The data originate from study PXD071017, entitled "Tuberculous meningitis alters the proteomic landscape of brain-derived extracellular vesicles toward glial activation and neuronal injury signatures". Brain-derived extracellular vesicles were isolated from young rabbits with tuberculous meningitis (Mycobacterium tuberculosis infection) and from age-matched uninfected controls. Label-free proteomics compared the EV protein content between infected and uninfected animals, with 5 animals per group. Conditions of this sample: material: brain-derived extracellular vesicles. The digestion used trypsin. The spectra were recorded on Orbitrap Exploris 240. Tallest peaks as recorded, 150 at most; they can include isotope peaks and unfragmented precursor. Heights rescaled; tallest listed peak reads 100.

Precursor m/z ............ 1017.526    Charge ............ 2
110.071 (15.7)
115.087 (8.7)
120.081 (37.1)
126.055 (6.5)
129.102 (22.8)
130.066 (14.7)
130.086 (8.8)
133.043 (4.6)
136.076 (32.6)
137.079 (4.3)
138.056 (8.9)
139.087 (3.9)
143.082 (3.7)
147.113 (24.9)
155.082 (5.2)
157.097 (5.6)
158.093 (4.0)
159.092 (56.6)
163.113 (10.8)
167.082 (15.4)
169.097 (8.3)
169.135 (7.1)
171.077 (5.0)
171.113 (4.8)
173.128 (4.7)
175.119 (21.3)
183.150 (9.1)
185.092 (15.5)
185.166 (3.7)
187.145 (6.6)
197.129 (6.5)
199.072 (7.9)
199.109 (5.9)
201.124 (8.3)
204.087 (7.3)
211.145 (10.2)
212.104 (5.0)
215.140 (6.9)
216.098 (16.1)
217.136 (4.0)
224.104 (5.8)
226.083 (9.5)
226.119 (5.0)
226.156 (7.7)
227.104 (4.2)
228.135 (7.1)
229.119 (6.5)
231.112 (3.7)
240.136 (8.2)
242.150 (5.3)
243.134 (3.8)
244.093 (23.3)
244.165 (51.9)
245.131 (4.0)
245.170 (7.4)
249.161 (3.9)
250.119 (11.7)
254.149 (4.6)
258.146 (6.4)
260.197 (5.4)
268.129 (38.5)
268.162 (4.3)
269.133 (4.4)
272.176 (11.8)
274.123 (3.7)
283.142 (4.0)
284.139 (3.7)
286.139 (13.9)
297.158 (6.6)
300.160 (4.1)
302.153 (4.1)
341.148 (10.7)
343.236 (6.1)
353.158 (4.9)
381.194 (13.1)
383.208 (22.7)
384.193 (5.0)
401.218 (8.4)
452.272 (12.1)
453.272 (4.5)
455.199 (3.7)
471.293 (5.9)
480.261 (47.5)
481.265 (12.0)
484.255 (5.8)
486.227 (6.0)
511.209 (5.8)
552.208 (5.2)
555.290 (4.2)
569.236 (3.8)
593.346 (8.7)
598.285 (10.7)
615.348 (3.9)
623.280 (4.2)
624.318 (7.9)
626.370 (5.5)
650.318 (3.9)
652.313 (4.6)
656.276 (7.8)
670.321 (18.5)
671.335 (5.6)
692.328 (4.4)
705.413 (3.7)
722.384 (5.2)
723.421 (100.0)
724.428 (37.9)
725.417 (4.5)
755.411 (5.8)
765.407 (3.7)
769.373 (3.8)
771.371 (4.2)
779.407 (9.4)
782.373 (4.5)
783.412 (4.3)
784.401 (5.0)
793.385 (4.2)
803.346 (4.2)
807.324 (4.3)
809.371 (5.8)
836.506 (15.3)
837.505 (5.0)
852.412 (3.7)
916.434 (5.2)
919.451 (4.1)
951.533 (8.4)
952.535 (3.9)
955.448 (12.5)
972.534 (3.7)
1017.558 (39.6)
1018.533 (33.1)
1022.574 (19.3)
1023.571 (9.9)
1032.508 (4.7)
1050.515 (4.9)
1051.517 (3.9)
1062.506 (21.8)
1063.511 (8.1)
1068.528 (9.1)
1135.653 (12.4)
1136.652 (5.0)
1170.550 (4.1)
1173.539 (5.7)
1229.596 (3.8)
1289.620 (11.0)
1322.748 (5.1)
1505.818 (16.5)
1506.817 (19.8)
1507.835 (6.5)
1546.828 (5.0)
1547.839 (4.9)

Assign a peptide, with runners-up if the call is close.
NEPSTPSWLADIPPWVPK
How sure: 99%

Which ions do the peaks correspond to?
| m/z | ion |
|---|---|
| 147.113 | y1 |
| 244.165 | y2 |
| 343.236 | y3 |
| 626.370 | y5 |
| 723.421 | y6 |
| 836.506 | y7 |
| 951.533 | y8 |
| 1022.574 | y9 |
| 1135.653 | y10 |
| 1505.818 | y13 |
| 244.093 | b2 |
| 341.148 | b3 |
| 129.102 | y1-18 |
| 130.086 | y1-17 |
| 226.156 | y2-18 |
| 226.083 | b2-18 |
| 511.209 | b5-18 |
| 216.098 | a2 |
| 268.129 | int PST-18 |
| 286.139 | int PST |
| 381.194 | int PPW |
| 383.208 | int PWV |
| 480.261 | int PPWV |
| 484.255 | int PSWL |
| 670.321 | int PSWLAD |
| 159.092 | imm(W) |
| 245.170 | y2 M+1 |
| 269.133 | int PST-18 M+1 |
| 481.265 | int PPWV M+1 |
| 724.428 | y6 M+1 |
| 837.505 | y7 M+1 |
| 952.535 | y8 M+1 |
| 1023.571 | y9 M+1 |
| 1136.652 | y10 M+1 |
| 1506.817 | y13 M+1 |